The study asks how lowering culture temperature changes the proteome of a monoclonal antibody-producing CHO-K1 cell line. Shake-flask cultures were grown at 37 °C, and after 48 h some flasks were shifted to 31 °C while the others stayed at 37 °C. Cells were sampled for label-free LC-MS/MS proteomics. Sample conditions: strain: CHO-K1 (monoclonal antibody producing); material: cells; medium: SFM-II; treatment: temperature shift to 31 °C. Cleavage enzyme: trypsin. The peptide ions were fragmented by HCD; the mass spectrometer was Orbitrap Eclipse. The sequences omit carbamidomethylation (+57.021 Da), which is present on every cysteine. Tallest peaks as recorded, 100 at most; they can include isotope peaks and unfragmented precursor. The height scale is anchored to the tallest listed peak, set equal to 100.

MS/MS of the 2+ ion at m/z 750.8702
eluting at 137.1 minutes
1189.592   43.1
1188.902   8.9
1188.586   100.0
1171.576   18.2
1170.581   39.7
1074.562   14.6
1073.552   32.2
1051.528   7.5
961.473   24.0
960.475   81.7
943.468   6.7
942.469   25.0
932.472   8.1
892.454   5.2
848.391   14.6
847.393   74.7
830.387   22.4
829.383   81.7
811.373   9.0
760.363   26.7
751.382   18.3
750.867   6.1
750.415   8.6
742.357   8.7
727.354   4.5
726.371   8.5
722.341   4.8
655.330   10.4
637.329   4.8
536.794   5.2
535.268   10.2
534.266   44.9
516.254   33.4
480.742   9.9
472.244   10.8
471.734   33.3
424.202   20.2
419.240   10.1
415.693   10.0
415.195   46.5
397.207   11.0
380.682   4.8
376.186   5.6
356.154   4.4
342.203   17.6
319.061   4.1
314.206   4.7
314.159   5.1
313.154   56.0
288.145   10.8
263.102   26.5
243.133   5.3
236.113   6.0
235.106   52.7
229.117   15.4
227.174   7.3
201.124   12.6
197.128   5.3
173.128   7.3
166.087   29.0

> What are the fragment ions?
166.087 → y1
313.154 → y2
419.240 → b4
534.266 → b5
760.363 → b7
380.682 → b7^2+
847.393 → b8
424.202 → b8^2+
960.475 → b9
480.742 → b9^2+
1073.552 → b10
1188.586 → b11
288.145 → b3-H2O
516.254 → b5-H2O
829.383 → b8-H2O
415.195 → b8-H2O^2+
942.469 → b9-H2O
471.734 → b9-H2O^2+
1170.581 → b11-H2O
742.357 → precursor-NH3^2+
750.867 → precursor^2+
173.128 → internal SL-CO
201.124 → internal SL
227.174 → internal LL
229.117 → internal LD
235.106 → internal DF-CO
263.102 → internal DF
314.206 → internal SLL
342.203 → internal LLD
376.186 → internal LDF
397.207 → internal PALD
655.330 → internal PESLLD
314.159 → y2 isotope
415.693 → b8-H2O^2+ isotope
535.268 → b5 isotope
830.387 → b8-H2O isotope
848.391 → b8 isotope
943.468 → b9-H2O isotope
961.473 → b9 isotope
1074.562 → b10 isotope
1171.576 → b11-H2O isotope
1189.592 → b11 isotope

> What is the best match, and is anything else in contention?
HPALDPESLLDFF
Probability correct: 99%

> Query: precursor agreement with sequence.
The calculated m/z equals 750.8721; accordingly, the error equals -2.5 ppm.

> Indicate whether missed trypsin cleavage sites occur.
No.